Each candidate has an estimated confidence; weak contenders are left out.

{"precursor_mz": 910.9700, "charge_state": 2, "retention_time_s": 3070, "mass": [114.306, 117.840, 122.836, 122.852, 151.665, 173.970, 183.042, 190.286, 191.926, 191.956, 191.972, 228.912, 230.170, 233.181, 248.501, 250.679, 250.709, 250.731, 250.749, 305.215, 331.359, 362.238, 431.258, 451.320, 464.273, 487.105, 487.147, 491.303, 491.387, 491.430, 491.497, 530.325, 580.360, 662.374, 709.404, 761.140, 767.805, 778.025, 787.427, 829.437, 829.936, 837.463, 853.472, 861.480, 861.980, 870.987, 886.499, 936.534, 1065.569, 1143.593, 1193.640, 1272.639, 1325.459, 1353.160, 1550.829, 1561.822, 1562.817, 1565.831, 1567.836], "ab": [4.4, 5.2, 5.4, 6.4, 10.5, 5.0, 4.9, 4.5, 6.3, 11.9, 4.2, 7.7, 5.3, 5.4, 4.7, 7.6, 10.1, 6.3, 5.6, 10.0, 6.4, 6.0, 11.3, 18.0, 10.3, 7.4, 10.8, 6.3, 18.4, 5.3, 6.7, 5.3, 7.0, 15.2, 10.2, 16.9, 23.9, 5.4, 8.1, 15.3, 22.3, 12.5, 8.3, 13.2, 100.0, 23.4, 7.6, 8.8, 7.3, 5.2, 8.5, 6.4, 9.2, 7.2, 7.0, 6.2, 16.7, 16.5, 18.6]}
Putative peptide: (+304.21)-GS(+79.97)VQEVQEEK(+304.21) - 0.99
Backbone bonds with an ion: 8 of 9; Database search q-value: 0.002; Source protein: PHD finger protein 24 (Phf24, Q80TL4); Location: 50-59; Measured neutral mass: 1819.925 Da
Peak assignments:
mz,ion
305.215,intact tag
362.238,b1
431.258,b2-98
451.320,y1
530.325,b3-98
580.360,y2
709.404,y3
787.427,b5-98
837.463,y4
861.980,parent-98^2
886.499,b6-98
936.534,y5
1065.569,y6
1143.593,b8-98
1193.640,y7
1272.639,b9-98

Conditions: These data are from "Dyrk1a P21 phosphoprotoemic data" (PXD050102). The sample originates from Mus musculus. Sample conditions: material: whole brain; time: postnatal day 21; extract: phosphopeptide immunoaffinity enrichment. Peptides were generated by digestion with trypsin. Precursors were fragmented using HCD; instrument: Orbitrap Fusion.